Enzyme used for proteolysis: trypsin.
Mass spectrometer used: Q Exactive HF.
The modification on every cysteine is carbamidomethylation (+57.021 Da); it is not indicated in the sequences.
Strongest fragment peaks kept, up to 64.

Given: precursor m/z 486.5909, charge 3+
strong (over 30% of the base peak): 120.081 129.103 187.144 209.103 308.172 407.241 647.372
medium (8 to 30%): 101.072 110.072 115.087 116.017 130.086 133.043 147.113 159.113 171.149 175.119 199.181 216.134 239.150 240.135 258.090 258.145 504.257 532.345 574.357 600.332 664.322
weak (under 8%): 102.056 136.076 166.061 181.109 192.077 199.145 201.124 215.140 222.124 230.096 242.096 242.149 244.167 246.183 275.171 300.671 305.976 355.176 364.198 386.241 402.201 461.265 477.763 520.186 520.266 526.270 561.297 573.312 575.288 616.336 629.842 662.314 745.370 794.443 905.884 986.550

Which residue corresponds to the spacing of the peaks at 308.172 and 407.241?
For a gap of 99.069, the match is valine (V), with residue mass 99.068.

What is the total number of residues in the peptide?
Length: 13 residues.

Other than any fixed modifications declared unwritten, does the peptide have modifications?
None to report.

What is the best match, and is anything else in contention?
AHVVPCFDASKVK - 99%

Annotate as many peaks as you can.
y1 (147.113) | y2 (246.183) | y5 (532.345) | y6 (647.372) | y7 (794.443) | y9^2 (526.270) | b2 (209.103) | b3 (308.172) | b4 (407.241) | b6 (664.322) | y1-18 (129.103) | y1-17 (130.086) | y11-18^2 (616.336) | a2 (181.109) | internal-VV-28 (171.149) | internal-VV (199.145) | internal-SK (216.134) | internal-PC-28 (230.096) | internal-PC (258.090) | internal-ASKV (386.241) | internal-DASK (402.201) | internal-PCFD (520.186) | immonium H (110.072) | immonium F (120.081) | immonium C(cam) (133.043)